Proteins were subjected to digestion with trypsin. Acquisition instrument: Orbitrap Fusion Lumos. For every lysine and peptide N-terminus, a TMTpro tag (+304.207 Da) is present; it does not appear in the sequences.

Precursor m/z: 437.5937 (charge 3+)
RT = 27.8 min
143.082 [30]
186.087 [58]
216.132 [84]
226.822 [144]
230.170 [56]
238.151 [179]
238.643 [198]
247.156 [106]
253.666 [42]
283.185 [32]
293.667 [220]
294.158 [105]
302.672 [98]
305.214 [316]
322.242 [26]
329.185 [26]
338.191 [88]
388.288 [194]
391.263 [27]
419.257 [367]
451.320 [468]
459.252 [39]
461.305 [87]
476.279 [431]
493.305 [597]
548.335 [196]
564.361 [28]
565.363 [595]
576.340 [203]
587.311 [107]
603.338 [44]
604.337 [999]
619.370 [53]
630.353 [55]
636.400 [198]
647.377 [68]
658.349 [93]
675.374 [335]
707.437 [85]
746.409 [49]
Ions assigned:
m/z 143.082: int(AA)
m/z 186.087: int(GQ)
m/z 283.185: y2^2
m/z 305.214: intact tag
m/z 391.263: a1
m/z 419.257: b1
m/z 451.320: y1
m/z 459.252: b2-17
m/z 476.279: b2
m/z 548.335: y2-17
m/z 565.363: y2
m/z 576.340: a3
m/z 587.311: b3-17
m/z 604.337: b3
m/z 619.370: y3-17
m/z 636.400: y3
m/z 647.377: a4
m/z 658.349: b4-17
m/z 675.374: b4
m/z 707.437: y4
m/z 746.409: b5
Best hit: NGQAANK 99%
PTMs: only the fixed ones; Precursor mass error: -0.5 ppm; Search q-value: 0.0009